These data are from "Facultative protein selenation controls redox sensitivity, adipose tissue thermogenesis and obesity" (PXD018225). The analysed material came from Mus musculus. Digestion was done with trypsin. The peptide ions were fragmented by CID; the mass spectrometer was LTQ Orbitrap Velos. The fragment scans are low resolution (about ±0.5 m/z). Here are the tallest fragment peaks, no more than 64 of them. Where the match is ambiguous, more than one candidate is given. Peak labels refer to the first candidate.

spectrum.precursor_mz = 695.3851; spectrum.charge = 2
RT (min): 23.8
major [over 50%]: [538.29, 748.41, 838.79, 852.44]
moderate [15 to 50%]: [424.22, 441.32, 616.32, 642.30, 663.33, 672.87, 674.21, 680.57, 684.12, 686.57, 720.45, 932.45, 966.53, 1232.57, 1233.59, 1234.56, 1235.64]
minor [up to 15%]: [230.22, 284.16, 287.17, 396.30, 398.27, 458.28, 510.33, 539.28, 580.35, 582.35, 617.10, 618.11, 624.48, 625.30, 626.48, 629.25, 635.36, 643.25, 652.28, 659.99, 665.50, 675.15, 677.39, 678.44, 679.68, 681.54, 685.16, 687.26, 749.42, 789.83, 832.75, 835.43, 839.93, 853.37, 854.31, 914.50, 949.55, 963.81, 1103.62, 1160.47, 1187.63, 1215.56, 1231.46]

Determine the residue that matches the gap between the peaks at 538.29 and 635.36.
Observed 97.07, residue mass 97.05, matched to proline (P).

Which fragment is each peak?
  458.28 y3
  642.30 y5
  852.44 y7
  966.53 y8
  1103.62 y9
  287.17 b1
  424.22 b2
  538.29 b3
  635.36 b4
  748.41 b5
  932.45 b7
  1215.56 b9
  625.30 y5-17
  835.43 y7-17
  949.55 y8-17
  914.50 b7-18
  396.30 a2
  510.33 a3
  720.45 a5
  1187.63 a9
  686.57 parent-18^2
  539.28 b3 isotope
  643.25 y5 isotope
  749.42 b5 isotope
  853.37 y7 isotope

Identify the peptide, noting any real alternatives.
(+229.16)-GHNPLPSPWR, 0.99

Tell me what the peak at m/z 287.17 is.
m/z 287.17 is identified as b1, representing the first residue (G), charge 1+.

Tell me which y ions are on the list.
y3, y5, y7, y8 and y9.